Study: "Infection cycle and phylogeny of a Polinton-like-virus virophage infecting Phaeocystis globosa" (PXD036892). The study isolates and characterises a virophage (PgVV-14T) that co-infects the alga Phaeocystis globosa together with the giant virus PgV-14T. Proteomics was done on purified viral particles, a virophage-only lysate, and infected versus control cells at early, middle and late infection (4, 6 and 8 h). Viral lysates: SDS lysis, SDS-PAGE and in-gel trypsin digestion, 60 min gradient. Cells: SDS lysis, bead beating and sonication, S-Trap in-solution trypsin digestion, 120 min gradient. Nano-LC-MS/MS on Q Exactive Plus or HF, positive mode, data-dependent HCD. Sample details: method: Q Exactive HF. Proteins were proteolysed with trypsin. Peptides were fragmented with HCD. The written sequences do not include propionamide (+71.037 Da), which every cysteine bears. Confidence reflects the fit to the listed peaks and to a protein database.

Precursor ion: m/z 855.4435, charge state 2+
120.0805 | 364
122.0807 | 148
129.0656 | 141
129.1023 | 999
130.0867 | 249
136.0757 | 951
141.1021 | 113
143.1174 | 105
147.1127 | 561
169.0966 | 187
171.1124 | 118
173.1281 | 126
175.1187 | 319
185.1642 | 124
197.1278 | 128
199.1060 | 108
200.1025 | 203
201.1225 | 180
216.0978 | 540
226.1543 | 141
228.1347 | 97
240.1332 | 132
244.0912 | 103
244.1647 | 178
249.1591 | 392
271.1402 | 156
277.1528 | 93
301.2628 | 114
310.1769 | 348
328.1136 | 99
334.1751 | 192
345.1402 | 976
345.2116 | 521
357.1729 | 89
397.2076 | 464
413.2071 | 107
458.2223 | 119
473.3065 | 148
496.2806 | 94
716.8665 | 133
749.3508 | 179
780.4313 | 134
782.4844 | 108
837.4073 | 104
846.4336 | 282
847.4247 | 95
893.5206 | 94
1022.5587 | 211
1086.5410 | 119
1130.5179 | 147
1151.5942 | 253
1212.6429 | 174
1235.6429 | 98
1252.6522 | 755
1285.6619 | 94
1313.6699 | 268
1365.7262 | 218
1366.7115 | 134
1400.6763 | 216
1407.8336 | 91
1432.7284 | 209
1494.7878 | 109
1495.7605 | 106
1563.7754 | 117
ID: TNEITEELRQVSYK (prob. 0.90)
Calculated monoisotopic mass: 1708.8632 Da | Precursor error: +5.4 ppm | Backbone bonds with an ion: 12 of 13 | Measured neutral mass: 1708.872 Da | Residues the ladder does not order: T1-N2
Labelled peaks: 129.10 -> y1-H2O, 130.09 -> y1-NH3, 136.08 -> immonium Y, 147.11 -> y1, 216.10 -> b2, 228.13 -> internal-QV, 244.09 -> internal-NE, 310.18 -> y2, 328.11 -> b3-NH3, 345.14 -> b3, 397.21 -> y3, 458.22 -> b4, 496.28 -> y4, 780.43 -> y6, 846.43 -> precursor-H2O(2+), 893.52 -> y7, 1022.56 -> y8, 1086.54 -> b9, 1151.59 -> y9, 1235.64 -> y10-NH3, 1252.65 -> y10, 1313.67 -> b11, 1365.73 -> y11, 1400.68 -> b12, 1494.79 -> y12, 1563.78 -> b13